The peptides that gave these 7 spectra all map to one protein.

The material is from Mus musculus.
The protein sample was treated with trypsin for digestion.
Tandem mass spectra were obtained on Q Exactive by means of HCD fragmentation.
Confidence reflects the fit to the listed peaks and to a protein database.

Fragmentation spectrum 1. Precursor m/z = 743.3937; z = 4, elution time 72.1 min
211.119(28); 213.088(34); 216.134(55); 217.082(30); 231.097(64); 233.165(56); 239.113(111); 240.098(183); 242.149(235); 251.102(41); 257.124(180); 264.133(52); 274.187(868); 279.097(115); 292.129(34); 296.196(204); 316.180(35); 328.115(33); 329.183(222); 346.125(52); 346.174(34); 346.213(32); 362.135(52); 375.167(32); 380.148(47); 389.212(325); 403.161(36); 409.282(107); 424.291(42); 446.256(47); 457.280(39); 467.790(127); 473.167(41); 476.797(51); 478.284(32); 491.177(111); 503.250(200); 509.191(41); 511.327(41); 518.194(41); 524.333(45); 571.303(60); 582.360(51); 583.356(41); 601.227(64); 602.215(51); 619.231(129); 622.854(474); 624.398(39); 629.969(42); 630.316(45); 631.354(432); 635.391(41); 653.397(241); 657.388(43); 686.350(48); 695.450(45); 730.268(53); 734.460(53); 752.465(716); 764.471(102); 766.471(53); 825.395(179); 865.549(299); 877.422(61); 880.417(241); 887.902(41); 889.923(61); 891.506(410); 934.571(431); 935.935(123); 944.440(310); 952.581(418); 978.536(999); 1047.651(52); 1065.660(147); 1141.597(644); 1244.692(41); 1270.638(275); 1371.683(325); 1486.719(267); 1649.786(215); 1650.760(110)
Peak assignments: 274.187 is y2 +VR; 389.212 is y3 +D; 631.354 is y4 +K[GG]; 316.180 is y4++; 211.119 is y4+++; 891.506 is y6 +FL; 446.256 is y6++; 978.536 is y7 +S; 1141.597 is y8 +Y; 571.303 is y8++; 1270.638 is y9 +E; 1371.683 is y10 +T; 686.350 is y10++; 1486.719 is y11 +D; 1649.786 is y12 +Y; 825.395 is y12++; 242.149 is b3 +GLA; 329.183 is b4 +S; 457.280 is b5 +K; 653.397 is b7 +PV; 752.465 is b8 +V; 865.549 is b9 +L; 952.581 is b10 +S; 476.797 is b10++; 1065.660 is b11 +L; 880.417 is y13-H2O++; 944.440 is y14-H2O++; 635.391 is b7-H2O; 734.460 is b8-H2O; 934.571 is b10-H2O; 467.790 is b10-H2O++; 1047.651 is b11-H2O; 524.333 is b11-H2O++; 213.088 is internal TE-H2O; 216.134 is internal SK; 217.082 is internal DT; 231.097 is internal TE; 251.102 is internal YS; 257.124 is internal QQ; 264.133 is internal QY-CO; 279.097 is internal YD; 292.129 is internal QY; 296.196 is internal PVV; 328.115 is internal DTE-H2O; 346.125 is internal DTE; 362.135 is internal YDT-H2O; 380.148 is internal YDT; 409.282 is internal PVVL; 424.291 is internal KPVV; 509.191 is internal YDTE
Likeliest peptide: GLASKPVVLSLQQYDTEYSFLK[GG]DVR
Confidence: 99%

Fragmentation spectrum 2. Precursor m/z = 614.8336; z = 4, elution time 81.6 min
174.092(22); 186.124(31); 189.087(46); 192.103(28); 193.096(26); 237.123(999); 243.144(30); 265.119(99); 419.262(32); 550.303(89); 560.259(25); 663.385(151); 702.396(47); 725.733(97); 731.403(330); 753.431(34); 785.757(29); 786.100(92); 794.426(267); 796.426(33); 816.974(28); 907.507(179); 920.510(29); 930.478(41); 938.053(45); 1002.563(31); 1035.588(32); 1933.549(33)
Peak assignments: 419.262 is y4; 550.303 is y5 +M; 663.385 is y6 +L; 794.426 is y7 +M; 907.507 is y8 +L; 1035.588 is y9 +K; 816.974 is y14++; 938.053 is y16++ +EL; 1002.563 is y17++ +E; 702.396 is y18+++ +T; 731.403 is y19+++ +S; 785.757 is y20+++ +Y; 265.119 is b2 +TY; 237.123 is a2; 186.124 is internal GK; 189.087 is internal ST; 243.144 is internal NK
Likeliest peptide: TYSTEELKELLNKLMLMSGKK
Confidence: 99%

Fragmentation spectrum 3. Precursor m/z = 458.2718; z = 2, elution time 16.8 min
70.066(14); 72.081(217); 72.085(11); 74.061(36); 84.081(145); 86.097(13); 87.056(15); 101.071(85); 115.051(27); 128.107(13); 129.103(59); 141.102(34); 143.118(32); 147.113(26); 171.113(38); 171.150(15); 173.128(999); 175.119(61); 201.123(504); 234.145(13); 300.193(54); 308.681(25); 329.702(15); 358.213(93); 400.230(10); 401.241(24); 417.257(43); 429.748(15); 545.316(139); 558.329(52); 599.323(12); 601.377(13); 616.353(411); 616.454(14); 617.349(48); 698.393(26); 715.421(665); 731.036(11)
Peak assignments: 175.119 is y1 +R; 417.257 is y2 +K[GG]; 545.316 is y3 +Q; 616.353 is y4 +A; 308.681 is y4++; 715.421 is y5 +V; 358.213 is y5++; 201.123 is b2 +TV; 300.193 is b3 +V; 400.230 is y2-NH3; 599.323 is y4-NH3; 698.393 is y5-NH3; 74.061 is a1; 173.128 is a2; 143.118 is internal VA-CO; 171.113 is internal VA; 72.081 is imm V; 101.071 is imm Q
Likeliest peptide: TVVAQK[GG]R
Confidence: 99%

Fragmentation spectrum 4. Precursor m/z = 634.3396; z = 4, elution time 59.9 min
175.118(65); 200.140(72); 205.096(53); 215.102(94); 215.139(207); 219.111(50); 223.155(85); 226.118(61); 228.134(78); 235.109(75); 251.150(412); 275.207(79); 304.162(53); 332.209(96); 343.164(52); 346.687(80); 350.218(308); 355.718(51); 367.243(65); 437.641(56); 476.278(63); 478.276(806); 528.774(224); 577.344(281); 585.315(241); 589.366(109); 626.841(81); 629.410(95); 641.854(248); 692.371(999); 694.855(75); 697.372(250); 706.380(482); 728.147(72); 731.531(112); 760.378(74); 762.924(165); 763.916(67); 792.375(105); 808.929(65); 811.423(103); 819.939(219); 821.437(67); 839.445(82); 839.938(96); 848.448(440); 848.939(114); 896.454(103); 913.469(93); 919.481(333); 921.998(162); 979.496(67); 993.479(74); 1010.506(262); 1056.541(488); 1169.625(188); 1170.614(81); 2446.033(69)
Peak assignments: 275.207 is y2 +KK; 476.278 is y4 +SN; 589.366 is y5 +L; 919.481 is y8 +SQD; 1056.541 is y9 +H; 528.774 is y9++; 1169.625 is y10 +I; 585.315 is y10++; 641.854 is y11++ +I; 706.380 is y12++ +E; 762.924 is y13++ +I; 819.939 is y14++ +N; 848.448 is y15++ +G; 921.998 is y16++ +F; 979.496 is y17++ +D; 251.150 is b2 +HL; 350.218 is b3 +V; 478.276 is b4 +Q; 577.344 is b5 +V; 692.371 is b6 +D; 346.687 is b6++; 839.445 is b7 +F; 896.454 is b8 +G; 1010.506 is b9 +N; 697.372 is y12-H2O++; 811.423 is y14-NH3++; 839.938 is y15-NH3++; 913.469 is y16-NH3++; 332.209 is b3-H2O; 821.437 is b7-H2O; 993.479 is b9-NH3; 223.155 is a2; 200.140 is internal VQ-CO; 205.096 is internal FG; 215.102 is internal VD; 228.134 is internal VQ
Likeliest peptide: HLVQVDFGNIEIIHSQDLSNKK
Confidence: 99%

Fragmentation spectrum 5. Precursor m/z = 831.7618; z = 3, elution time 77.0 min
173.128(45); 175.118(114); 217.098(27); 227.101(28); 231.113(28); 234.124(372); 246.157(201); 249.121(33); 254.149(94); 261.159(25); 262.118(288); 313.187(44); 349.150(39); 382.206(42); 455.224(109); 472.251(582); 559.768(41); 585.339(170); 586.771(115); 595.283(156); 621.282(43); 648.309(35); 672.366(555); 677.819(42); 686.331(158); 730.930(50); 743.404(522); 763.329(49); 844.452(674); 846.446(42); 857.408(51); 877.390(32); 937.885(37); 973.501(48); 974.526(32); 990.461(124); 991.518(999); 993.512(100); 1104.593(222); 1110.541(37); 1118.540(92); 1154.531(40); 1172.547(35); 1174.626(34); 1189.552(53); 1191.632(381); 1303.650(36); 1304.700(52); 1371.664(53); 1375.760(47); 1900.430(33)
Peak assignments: 175.118 is y1 +R; 246.157 is y2 +A; 472.251 is y4 +PE; 585.339 is y5 +L; 672.366 is y6 +S; 743.404 is y7 +A; 844.452 is y8 +T; 991.518 is y9 +F; 1104.593 is y10 +I; 1191.632 is y11 +S; 1304.700 is y12 +L; 1375.760 is y13 +A; 262.118 is b2 +NF; 349.150 is b3 +S; 648.309 is b5 +GK[GG]; 763.329 is b6 +D; 877.390 is b7 +N; 990.461 is b8 +I; 559.768 is b9++ +Q; 1189.552 is b10 +A; 595.283 is b10++; 455.224 is y4-NH3; 973.501 is y9-H2O; 1172.547 is b10-NH3; 586.771 is b10-NH3++; 1371.664 is b12-H2O; 686.331 is b12-H2O++; 234.124 is a2; 227.101 is internal PE; 231.113 is internal FT-H2O; 249.121 is internal FT; 261.159 is internal IF; 313.187 is internal IQA
Likeliest peptide: NFSGK[GG]DNIQALSIFTASLPEAR
Confidence: 99%

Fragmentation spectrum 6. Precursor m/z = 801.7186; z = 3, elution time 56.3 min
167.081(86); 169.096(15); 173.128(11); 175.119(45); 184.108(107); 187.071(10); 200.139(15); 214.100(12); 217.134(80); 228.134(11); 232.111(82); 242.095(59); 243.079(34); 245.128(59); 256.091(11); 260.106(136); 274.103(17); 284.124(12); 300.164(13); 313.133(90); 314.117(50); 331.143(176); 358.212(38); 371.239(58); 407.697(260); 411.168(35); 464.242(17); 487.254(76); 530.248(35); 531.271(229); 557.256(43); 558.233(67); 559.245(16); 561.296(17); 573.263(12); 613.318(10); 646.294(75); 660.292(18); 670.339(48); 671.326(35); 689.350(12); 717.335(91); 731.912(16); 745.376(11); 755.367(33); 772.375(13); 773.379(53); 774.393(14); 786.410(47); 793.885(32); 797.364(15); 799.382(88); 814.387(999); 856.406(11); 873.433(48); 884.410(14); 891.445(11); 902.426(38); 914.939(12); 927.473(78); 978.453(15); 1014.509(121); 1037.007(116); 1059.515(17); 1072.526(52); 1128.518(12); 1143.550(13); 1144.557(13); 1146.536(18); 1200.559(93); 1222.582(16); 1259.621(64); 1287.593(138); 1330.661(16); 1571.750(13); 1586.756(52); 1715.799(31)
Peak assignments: 175.119 is y1 +R; 371.239 is y3 +PV; 531.271 is y4 +C[Carbamidomethyl]; 646.294 is y5 +D; 717.335 is y6 +A; 814.387 is y7 +P; 407.697 is y7++; 927.473 is y8 +L; 464.242 is y8++; 1014.509 is y9 +S; 1143.550 is y10 +E; 1200.559 is y11 +G; 1287.593 is y12 +S; 1586.756 is y14 +GK[GG]; 793.885 is y14++; 1715.799 is y15 +E; 914.939 is y16++ +L; 1037.007 is y18++ +PF; 1072.526 is y19++ +A; 260.106 is b2 +QM; 331.143 is b3 +A; 797.364 is y7-NH3; 242.095 is b2-H2O; 243.079 is b2-NH3; 313.133 is b3-H2O; 314.117 is b3-NH3; 411.168 is b4-NH3; 557.256 is b5-H2O; 558.233 is b5-NH3; 670.339 is b6-H2O; 671.326 is b6-NH3; 799.382 is b7-H2O; 856.406 is b8-H2O; 1571.750 is b14-H2O; 232.111 is a2; 169.096 is internal AP; 187.071 is internal EG; 217.134 is internal PF-CO; 245.128 is internal PF; 256.091 is internal SGE-H2O; 274.103 is internal SGE; 284.124 is internal PAD; 300.164 is internal GK[GG]; 358.212 is internal PFL; 487.254 is internal PFLE; 786.410 is internal PFLEGK[GG]; 1144.557 is y10 13C
Likeliest peptide: QMAPFLEGK[GG]SGESLPADC[Carbamidomethyl]PVR
Confidence: 99%

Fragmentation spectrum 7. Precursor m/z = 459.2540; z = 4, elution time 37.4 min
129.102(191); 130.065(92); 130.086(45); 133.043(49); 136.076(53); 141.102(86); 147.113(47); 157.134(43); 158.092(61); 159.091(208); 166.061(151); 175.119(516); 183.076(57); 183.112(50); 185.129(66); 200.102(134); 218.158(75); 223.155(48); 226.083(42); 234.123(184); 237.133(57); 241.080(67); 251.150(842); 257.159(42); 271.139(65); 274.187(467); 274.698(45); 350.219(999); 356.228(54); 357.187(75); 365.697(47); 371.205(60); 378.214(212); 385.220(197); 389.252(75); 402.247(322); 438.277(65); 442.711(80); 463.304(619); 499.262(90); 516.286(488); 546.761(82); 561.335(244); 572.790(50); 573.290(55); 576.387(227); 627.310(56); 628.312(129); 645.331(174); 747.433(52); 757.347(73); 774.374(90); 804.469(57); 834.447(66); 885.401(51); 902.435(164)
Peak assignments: 175.119 is y1 +R; 274.187 is y2 +V; 402.247 is y3 +Q; 516.286 is y4 +N; 645.331 is y5 +E; 774.374 is y6 +E; 902.435 is y7 +Q; 572.790 is y8++ +K[GG]; 251.150 is b2 +LH; 350.219 is b3 +V; 463.304 is b4 +L; 576.387 is b5 +L; 158.092 is y1-NH3; 257.159 is y2-NH3; 385.220 is y3-NH3; 499.262 is y4-NH3; 628.312 is y5-NH3; 757.347 is y6-NH3; 885.401 is y7-NH3; 442.711 is y7-H2O++; 223.155 is a2; 237.133 is internal HV; 357.187 is internal NK[GG]; 371.205 is internal K[GG]Q; 573.290 is y8++ 13C
Likeliest peptide: LHVLLNK[GG]QEENQVR
Confidence: 99%

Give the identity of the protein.
E3 ubiquitin-protein ligase RNF213 (Rnf213, E9Q555).